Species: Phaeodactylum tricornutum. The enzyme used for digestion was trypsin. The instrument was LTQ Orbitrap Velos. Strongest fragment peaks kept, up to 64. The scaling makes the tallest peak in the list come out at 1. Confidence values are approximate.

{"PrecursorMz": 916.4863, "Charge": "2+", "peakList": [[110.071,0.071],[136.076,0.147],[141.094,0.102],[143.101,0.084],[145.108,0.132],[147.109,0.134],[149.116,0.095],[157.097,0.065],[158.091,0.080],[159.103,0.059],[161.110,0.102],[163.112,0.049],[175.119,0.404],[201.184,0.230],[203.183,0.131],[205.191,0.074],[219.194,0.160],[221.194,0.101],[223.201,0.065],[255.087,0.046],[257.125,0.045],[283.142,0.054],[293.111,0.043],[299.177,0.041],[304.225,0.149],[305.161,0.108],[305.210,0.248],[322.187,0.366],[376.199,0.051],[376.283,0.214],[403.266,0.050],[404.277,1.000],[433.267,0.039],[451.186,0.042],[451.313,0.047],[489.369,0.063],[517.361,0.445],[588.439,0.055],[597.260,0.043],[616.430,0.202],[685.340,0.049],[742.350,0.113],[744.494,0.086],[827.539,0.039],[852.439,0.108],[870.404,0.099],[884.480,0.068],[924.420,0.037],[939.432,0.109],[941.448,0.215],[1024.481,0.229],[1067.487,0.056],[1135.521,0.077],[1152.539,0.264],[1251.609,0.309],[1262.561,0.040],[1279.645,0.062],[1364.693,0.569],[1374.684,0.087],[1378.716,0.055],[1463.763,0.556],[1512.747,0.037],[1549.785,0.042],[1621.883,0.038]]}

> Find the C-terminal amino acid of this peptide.
Arginine, R.

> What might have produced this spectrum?
[iTRAQ8plex]-VLVQM[Oxidation]AQGAYEFR (confidence 99%)

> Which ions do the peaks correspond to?
immonium Y (136.076), y1-NH3 (158.091), y1 (175.119), int(AQG) (257.125), int(YE) (293.111), y2-NH3 (305.161), intact tag (305.210), y2 (322.187), a1 (376.283), b1 (404.277), a2 (489.369), b2 (517.361), a3 (588.439), y4-NH3 (597.260), b3 (616.430), y5 (685.340), y6 (742.350), b4 (744.494), y7 (870.404), y8-NH3 (924.420), y8 (941.448), y9-CH4SO (1024.481), y10-CH4SO (1152.539), y11-CH4SO (1251.609), b10-NH3 (1364.693)

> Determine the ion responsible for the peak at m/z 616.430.
m/z 616.430 is due to b3, that is, the first 3 residues (VLV), charge 1+.